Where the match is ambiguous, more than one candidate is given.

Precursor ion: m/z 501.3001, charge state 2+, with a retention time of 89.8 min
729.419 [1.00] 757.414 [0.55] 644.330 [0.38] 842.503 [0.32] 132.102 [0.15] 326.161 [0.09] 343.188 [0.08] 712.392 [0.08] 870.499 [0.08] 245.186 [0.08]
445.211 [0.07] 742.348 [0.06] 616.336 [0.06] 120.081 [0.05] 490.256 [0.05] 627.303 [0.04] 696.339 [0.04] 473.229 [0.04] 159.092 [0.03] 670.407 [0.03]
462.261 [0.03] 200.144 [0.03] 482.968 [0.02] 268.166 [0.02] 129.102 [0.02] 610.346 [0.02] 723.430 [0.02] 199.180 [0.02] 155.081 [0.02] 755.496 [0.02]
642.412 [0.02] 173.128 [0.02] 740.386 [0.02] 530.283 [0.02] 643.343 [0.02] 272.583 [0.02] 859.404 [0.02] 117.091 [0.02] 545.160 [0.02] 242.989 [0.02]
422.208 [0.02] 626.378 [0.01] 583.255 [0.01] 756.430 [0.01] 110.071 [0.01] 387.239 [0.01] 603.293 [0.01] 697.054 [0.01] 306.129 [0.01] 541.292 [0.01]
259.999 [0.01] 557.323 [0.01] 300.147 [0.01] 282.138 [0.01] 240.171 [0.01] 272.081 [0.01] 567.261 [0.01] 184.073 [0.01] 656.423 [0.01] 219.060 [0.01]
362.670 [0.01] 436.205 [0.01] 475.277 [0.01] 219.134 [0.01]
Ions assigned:
132.102 y1 +L
245.186 y2 +L
343.188 b2 +WR
490.256 b3 +F
644.330 b5 +PG
757.414 b6 +L
870.499 b7 +L
326.161 b2-17
473.229 b3-17
627.303 b5-17
740.386 b6-17
462.261 a3
616.336 a5
729.419 a6
842.503 a7
155.081 internal PG
268.166 internal PGL
120.081 F immonium
159.092 W immonium
Top hit: WRFPGLLL
Posterior probability: 99%
Elemental formula: C51H76N12O9; Calculated mass: 1000.5858 Da; Intensity explained: 77%; Source protein: Membrane cofactor protein (CD46, P15529); Neutral mass: 1000.586 Da

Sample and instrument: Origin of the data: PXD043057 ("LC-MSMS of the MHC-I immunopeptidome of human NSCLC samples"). The sample was sourced from Homo sapiens. The sample: material: lung tumor tissue; clinical group: non-small cell lung carcinoma; extract: MHC class I immunoprecipitation (W6/32), eluted peptides. The experiment did not involve protease digestion of the sample. These spectra were measured on orbitrap.